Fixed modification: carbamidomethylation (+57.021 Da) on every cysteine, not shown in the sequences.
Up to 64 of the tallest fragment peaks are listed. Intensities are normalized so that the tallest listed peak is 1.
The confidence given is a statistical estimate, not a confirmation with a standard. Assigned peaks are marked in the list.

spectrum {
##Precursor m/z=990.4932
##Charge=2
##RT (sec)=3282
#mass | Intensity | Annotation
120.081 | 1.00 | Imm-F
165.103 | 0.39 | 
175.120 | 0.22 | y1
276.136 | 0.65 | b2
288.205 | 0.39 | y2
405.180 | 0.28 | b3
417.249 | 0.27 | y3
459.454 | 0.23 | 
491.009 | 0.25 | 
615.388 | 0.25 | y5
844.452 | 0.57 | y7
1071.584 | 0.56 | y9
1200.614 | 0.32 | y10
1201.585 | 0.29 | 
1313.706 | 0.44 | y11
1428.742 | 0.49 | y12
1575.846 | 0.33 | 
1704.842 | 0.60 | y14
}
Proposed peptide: FQEFDLENINDVVEIR
Certainty: confident, 99%
Mods: none | Calculated mass: 1978.9636 Da | Precursor error: +4.2 ppm | Share of listed intensity explained: 80% | Bonds covered: 11 of 15 | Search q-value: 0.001 | Protein: Enteropeptidase (TMPRSS15, P98073) | Location: 568-583 | Protein's organism: Homo sapiens | Cleavage: one end was not made by the enzyme | Residues the ladder does not order: F1-Q2, N8-I9, N10-D11

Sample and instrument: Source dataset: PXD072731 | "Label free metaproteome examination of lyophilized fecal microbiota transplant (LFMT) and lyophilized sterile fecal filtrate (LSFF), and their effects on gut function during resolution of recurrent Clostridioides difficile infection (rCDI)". Organism(s): Homo sapiens. Proteolysis was carried out with trypsin. The measurements used Orbitrap Exploris 480 as the mass spectrometer and HCD for fragmentation.